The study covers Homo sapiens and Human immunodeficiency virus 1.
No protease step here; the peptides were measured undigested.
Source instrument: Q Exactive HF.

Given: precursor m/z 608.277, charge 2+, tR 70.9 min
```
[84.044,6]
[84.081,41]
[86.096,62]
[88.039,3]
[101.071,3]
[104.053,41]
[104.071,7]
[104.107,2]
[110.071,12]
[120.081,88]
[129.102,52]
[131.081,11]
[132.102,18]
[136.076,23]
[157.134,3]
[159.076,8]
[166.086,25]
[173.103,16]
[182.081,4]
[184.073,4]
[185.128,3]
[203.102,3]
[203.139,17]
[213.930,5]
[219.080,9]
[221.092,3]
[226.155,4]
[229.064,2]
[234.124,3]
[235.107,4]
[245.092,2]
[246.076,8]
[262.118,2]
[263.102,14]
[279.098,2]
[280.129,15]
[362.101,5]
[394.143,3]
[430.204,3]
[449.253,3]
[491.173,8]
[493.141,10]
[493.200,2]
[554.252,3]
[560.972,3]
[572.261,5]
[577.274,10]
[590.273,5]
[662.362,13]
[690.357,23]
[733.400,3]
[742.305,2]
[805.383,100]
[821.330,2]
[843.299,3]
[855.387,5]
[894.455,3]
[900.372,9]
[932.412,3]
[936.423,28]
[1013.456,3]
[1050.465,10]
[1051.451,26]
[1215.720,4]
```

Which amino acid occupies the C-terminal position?
F, that is, phenylalanine.

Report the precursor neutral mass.
The expression (m/z − 1.00728) × 2 evaluates to 1214.539 Da.

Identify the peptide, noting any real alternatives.
SARDFLDMNF, probability 0.99

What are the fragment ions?
805.383: b7
120.081: imm(F)
86.096: imm(L/I)
104.053: imm(M)
936.423: b8
166.086: y1
690.357: b6
280.129: y2
263.102: y2-17
662.362: a6
131.081: a2
577.274: b5
1050.465: b9
159.076: b2
430.204: b4
88.039: imm(D)
394.143: y3-17
262.118: y2-18

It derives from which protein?
RelA-associated inhibitor (PPP1R13L, Q8WUF5, Homo sapiens), residues 8 to 17.

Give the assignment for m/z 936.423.
m/z 936.423 is b8: the first 8 residues (SARDFLDM), charge 1+.

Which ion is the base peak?
m/z 805.383: b7, the first 7 residues (SARDFLD), charge 1+.

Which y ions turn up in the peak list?
y1 and y2.